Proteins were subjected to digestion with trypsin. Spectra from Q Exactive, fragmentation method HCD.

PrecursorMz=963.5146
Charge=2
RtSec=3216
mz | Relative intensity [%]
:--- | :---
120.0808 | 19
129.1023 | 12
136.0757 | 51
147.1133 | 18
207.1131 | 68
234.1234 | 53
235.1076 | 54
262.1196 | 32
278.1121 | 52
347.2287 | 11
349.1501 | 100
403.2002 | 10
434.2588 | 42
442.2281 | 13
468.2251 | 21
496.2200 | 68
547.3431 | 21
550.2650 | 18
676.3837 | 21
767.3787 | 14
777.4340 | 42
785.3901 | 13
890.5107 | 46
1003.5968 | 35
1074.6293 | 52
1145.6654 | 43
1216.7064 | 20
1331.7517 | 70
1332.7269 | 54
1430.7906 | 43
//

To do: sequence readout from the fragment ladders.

The neutral mass calculated from the precursor m/z 963.5146 and charge 2+ is 1925.015 Da.

The y ions, taken from the C-terminus, build up from water plus a proton (19.018):
y1 147.1133: +128.0955 = K
y3 347.2287: +200.1154 = a gap that fits L/I + S, or T + V (order open)
y4 434.2588: +87.0301 = S
y5 547.3431: +113.0843 = L/I
y6 676.3837: +129.0406 = E
y7 777.4340: +101.0503 = T
y8 890.5107: +113.0767 = L/I
y9 1003.5968: +113.0861 = L/I
y10 1074.6293: +71.0325 = A
y11 1145.6654: +71.0361 = A
y12 1216.7064: +71.0410 = A
y13 1331.7517: +115.0453 = D
Gap between the last y ion and the whole peptide (MH+): 594.27 = a stretch of undetermined residues

b series read N-terminus first; origin at a proton (1.007):
b2 235.1076: +234.1003 = a gap that fits A + Y, or F + S, or H + P (order open)
b3 349.1501: +114.0425 = N
b4 496.2200: +147.0699 = F

The complement of y 1331.7517 lies 99.06 from b 496.2200: V

Putting the steps together: [234.1003 Da]NFVDAAALLTELS[200.1154 Da]K. This is not a full sequence. Leu and Ile weigh the same, so both are written L.

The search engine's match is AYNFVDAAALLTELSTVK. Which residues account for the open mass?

234.1003 = AY (calculated 234.100)
200.1154 = TV (calculated 200.116)
The peptide's calculated mass is 1925.015 Da.

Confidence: firm
Annotation:
- 120.0808: Imm-F
- 129.1023: y1-H2O
- 136.0757: Imm-Y
- 147.1133: y1
- 207.1131: a2
- 234.1234: NF-CO internal
- 235.1076: b2
- 262.1196: NF internal
- 278.1121: YN internal
- 347.2287: y3
- 349.1501: b3
- 434.2588: y4
- 468.2251: a4
- 496.2200: b4
- 547.3431: y5
- 676.3837: y6
- 777.4340: y7
- 890.5107: y8
- 1003.5968: y9
- 1074.6293: y10
- 1145.6654: y11
- 1216.7064: y12
- 1331.7517: y13
- 1430.7906: y14